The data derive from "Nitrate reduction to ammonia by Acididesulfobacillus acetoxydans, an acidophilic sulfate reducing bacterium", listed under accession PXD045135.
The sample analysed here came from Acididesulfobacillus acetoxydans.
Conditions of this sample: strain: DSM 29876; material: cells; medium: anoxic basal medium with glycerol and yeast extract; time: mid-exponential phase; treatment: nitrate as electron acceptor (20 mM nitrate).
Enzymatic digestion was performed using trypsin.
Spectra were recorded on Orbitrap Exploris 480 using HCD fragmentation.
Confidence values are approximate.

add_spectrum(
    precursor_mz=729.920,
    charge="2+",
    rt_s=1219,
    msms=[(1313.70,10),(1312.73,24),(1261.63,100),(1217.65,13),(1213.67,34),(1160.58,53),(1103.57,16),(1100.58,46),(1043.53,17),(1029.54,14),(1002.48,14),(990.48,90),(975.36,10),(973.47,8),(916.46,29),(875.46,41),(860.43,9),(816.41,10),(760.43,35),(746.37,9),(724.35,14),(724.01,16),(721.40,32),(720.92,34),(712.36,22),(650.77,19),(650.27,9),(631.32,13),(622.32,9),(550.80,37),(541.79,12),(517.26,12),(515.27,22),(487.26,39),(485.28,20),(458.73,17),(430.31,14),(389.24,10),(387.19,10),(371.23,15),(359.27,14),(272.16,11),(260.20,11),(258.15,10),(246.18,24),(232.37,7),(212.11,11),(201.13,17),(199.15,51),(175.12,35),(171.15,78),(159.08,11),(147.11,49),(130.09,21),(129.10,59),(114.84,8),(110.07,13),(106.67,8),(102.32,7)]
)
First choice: SRETGGTGIGLALVK 90%
Modifications: none
Elemental formula: C62H111N19O21
Bond coverage: 5 of 14
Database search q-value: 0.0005
Protein's organism: Acididesulfobacillus acetoxydans
Residues whose order the peaks leave open: S1-G10
Identified fragments:
  129.10 y(1)-H2O
  147.11 y(1)
  1100.58 b(12)
  550.80 b(12)²⁺
  1213.67 b(13)
  720.92 parent-H2O²⁺
  721.40 parent-NH3²⁺
  916.46 b(10)
  246.18 y(2)
  1312.73 b(14)
  515.27 b(11)²⁺
  130.09 y(1)-NH3
  458.73 b(10)²⁺
  359.27 y(3)
  1029.54 b(11)
  430.31 y(4)
  541.79 b(12)-H2O²⁺
  272.16 TGI internal
Looks chimeric with: VVTGLDDGTNVEIK, 2+, precursor 730.39. Ions: b(2) 199.15, y(2) 260.20, y(3) 389.24, y(7) 760.43, y(8) 875.46, y(9) 990.48, y(10) 1103.57, y(12) 1261.63